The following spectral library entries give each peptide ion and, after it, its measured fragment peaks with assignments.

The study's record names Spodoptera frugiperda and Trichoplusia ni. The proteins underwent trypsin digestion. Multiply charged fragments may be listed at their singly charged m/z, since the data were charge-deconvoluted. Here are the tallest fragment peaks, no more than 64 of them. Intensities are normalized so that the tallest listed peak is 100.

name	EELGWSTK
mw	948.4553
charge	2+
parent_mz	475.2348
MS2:
129.0663, 2
129.1025, 4 "y1-H2O"
130.0656, 2
130.0865, 3 "y1-NH3"
147.1131, 10 "y1"
159.0920, 15 "immonium W"
167.0819, 3
168.0660, 1
171.1132, 2 "internal LG"
187.0869, 1
189.0875, 1 "internal ST"
195.0767, 8
197.1285, 1
213.0874, 9
216.1136, 3 "internal GW-CO"
230.1501, 3 "y2-H2O"
231.0978, 18 "a2"
241.0822, 13 "b2-H2O"
244.1084, 7 "internal GW"
248.1608, 14 "y2"
259.0929, 12 "b2"
282.1448, 3 "internal ELG-H2O"
299.1724, 1
300.1552, 1 "internal ELG"
308.1602, 2
313.1304, 1 "internal GWS-H2O"
317.1823, 3 "y3-H2O"
326.1715, 3
331.1404, 2 "internal GWS"
335.1929, 44 "y3"
336.1548, 1
354.1663, 8 "b3-H2O"
357.1455, 1
357.1964, 3
411.1882, 4 "b4-H2O"
414.1774, 4
440.2295, 1
444.2262, 2 "internal LGWS"
503.2630, 1 "y4-H2O"
521.2726, 19 "y4"
527.2606, 1
542.2737, 1
543.2578, 1
551.2603, 1
560.2833, 4 "y5-H2O"
569.2722, 2
578.2941, 100 "y5"
597.2674, 3 "b5-H2O"
655.3508, 1
673.3667, 3 "y6-H2O"
691.3785, 56 "y6"
802.4100, 3 "y7-H2O"
820.4223, 5 "y7"
$$$$
Probability: 0.99